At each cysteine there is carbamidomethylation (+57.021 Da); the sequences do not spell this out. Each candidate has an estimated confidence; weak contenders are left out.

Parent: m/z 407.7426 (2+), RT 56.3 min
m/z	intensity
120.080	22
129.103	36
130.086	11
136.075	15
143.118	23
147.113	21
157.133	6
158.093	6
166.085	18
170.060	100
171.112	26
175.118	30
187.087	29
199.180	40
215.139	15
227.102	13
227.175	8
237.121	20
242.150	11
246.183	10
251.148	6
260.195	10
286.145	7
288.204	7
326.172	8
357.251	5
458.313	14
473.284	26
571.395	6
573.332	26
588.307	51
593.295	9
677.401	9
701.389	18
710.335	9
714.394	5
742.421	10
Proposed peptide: LGADILGR, probability 0.75; or LGADLLGR, probability 0.10; or LLDGLQR, probability 0.10
Measured neutral mass: 813.471 Da
Marked peaks (first sequence): 143.118 a2, 158.093 y1-NH3, 171.112 b2, 175.118 y1, 242.150 b3, 458.313 y4, 573.332 y5, 701.389 y7

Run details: organism=Rattus norvegicus. Conditions of this sample: material: neonatal cardiomyocyte and sympathetic neuron co-culture cells; treatment: co-culture with sympathetic stellate neurons. Enzyme used for proteolysis: trypsin. Recorded on Q Exactive.